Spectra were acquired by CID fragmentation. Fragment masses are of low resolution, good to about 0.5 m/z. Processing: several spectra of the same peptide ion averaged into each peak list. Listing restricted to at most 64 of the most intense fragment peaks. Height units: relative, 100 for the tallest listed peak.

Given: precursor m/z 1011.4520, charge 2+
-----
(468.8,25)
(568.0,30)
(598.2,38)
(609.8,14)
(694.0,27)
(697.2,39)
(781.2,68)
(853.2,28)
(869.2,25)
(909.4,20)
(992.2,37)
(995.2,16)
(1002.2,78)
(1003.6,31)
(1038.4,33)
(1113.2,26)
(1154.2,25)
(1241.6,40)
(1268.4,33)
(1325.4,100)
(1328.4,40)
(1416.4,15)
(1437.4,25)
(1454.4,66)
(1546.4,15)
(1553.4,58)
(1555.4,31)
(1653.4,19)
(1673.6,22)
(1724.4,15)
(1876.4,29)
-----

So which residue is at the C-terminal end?
K (lysine).

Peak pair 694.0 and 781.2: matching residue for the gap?
The interval measures 87.2 and matches serine (S), residue mass 87.0.

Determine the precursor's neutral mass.
M = (m/z − 1.00728) × 2 = 2020.889 Da.

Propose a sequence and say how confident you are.
AQVAVVEGDDEQSSEEAMK (0.99)

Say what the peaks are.
568.0 is b6, 694.0 is y6, 697.2 is b7, 781.2 is y7, 853.2 is y16-H2O 2+, 869.2 is b9, 909.4 is y8, 1002.2 is precursor-H2O 2+, 1038.4 is y9, 1113.2 is b11, 1241.6 is b12, 1268.4 is y11, 1325.4 is y12, 1328.4 is b13, 1437.4 is y13-NH3, 1454.4 is y13, 1553.4 is y14, 1673.6 is b16

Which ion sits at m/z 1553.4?
The signal at m/z 1553.4 corresponds to y14, namely the last 14 residues (VEGDDEQSSEEAMK), charge 1+.

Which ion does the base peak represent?
The peak at m/z 1325.4 belongs to y12, i.e. the last 12 residues (GDDEQSSEEAMK), charge 1+.